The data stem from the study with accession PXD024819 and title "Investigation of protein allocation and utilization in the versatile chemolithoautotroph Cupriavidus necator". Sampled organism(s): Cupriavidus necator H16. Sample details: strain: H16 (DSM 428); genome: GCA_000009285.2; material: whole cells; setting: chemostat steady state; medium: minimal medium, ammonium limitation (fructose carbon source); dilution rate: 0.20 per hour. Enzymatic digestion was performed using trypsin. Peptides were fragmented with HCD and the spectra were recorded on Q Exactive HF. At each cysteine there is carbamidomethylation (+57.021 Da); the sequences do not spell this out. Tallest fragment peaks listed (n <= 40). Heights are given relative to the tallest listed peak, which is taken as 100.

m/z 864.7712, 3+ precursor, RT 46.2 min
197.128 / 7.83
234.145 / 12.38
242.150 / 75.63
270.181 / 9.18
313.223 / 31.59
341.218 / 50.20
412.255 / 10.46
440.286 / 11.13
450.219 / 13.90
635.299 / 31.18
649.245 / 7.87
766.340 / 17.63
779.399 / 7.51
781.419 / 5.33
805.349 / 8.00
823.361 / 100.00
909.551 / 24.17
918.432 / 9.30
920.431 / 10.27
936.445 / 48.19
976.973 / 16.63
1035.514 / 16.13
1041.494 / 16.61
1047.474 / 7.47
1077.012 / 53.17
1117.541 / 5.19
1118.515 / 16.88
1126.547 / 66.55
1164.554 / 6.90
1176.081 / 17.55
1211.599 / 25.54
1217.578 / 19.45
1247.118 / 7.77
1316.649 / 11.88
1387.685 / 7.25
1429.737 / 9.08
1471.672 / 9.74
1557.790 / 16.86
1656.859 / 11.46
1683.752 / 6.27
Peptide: VAAVVAELRPDGSYEVIGMGQSESK
Confidence: confident, 99%
Modified residues: none
Formula: C111H182N30O39S
Calculated monoisotopic mass: 2591.2901 Da
Cleavages seen: 18 of 24
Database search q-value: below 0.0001
Species: Cupriavidus necator
Stretches of unproven order: P10-D11, G12-Y14, G20-Q21, S22-E23, S24-K25
Peak assignments:
197.128 / 7.83 [?]
234.145 / 12.38 [y2]
242.150 / 75.63 [b3]
270.181 / 9.18 [internal-AVV]
313.223 / 31.59 [a4]
341.218 / 50.20 [b4]
412.255 / 10.46 [?]
440.286 / 11.13 [b5]
450.219 / 13.90 [y4]
635.299 / 31.18 [y6]
649.245 / 7.87 [internal-PDGSYE]
766.340 / 17.63 [y7]
779.399 / 7.51 [b15++]
781.419 / 5.33 [?]
805.349 / 8.00 [y8-H2O]
823.361 / 100.00 [y8]
909.551 / 24.17 [b9]
918.432 / 9.30 [y9-H2O]
920.431 / 10.27 [y17++]
936.445 / 48.19 [y9]
976.973 / 16.63 [y18++]
1035.514 / 16.13 [y10]
1041.494 / 16.61 [y19++]
1047.474 / 7.47 [?]
1077.012 / 53.17 [y20++]
1117.541 / 5.19 [y21-H2O++]
1118.515 / 16.88 [?]
1126.547 / 66.55 [y21++]
1164.554 / 6.90 [y11]
1176.081 / 17.55 [y22++]
1211.599 / 25.54 [y23++]
1217.578 / 19.45 [?]
1247.118 / 7.77 [y24++]
1316.649 / 11.88 [?]
1387.685 / 7.25 [?]
1429.737 / 9.08 [?]
1471.672 / 9.74 [y14]
1557.790 / 16.86 [b15]
1656.859 / 11.46 [b16]
1683.752 / 6.27 [y16]